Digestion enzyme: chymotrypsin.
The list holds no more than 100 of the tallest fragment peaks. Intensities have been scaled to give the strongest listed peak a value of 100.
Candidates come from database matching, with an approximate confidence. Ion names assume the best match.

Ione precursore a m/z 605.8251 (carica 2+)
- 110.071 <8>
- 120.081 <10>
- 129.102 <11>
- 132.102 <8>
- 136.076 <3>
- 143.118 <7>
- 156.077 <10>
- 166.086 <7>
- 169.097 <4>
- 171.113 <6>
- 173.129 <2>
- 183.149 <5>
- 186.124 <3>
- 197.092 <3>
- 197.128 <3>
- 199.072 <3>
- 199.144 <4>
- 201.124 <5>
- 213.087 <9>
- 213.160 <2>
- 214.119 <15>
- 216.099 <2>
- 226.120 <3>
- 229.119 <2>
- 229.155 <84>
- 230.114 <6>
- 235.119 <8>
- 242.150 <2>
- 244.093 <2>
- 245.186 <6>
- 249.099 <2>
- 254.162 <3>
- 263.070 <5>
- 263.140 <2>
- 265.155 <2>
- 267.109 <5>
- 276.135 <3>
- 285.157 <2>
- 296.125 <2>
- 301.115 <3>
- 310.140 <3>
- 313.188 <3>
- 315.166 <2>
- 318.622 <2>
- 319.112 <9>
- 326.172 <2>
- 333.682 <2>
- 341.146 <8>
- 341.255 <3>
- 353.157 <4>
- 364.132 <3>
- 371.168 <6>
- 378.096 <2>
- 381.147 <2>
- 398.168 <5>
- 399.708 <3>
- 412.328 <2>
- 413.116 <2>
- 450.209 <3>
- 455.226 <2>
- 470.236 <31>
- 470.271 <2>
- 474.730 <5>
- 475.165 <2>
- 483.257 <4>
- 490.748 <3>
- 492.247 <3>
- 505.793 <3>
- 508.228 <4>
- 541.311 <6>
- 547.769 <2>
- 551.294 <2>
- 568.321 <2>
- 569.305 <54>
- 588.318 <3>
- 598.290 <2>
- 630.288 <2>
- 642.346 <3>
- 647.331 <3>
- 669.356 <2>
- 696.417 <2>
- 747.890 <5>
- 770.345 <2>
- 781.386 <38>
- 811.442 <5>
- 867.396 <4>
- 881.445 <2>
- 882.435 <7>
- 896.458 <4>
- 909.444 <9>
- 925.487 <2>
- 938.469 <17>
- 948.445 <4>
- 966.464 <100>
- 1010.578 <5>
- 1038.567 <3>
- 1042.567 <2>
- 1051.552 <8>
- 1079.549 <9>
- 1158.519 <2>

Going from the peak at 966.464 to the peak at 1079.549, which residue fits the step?
A difference of 113.085 is observed; it matches leucine or isoleucine (L/I), residue mass 113.084.

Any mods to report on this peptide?
No, there is none to report.

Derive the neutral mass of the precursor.
It comes to 1209.636 Da, via (m/z − 1.00728) × 2.

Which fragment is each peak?
132.102 (y1) | 245.186 (y2) | 254.162 (b2) | 285.157 (b5^2) | 301.115 (int(DQG)) | 333.682 (b6^2) | 341.146 (int(PDQ)) | 398.168 (int(PDQG)) | 455.226 (b8^2) | 470.236 (b4) | 474.730 (b9-H2O^2) | 541.311 (a5) | 551.294 (b5-H2O) | 569.305 (b5) | 642.346 (y6) | 781.386 (b7) | 881.445 (a8) | 909.444 (b8) | 938.469 (a9) | 966.464 (b9) | 1051.552 (a10) | 1079.549 (b10)

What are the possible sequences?
RPTDVPDQGLL
Confidence: near certain
Alternative assignments: none close

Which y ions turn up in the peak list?
y1, y2 and y6.

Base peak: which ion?
You are looking at b9 at m/z 966.464, which corresponds to the first 9 residues (RPTDVPDQG), charge 1+.

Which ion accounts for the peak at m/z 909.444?
The annotation at m/z 909.444 is b8, which stands for the first 8 residues (RPTDVPDQ), charge 1+.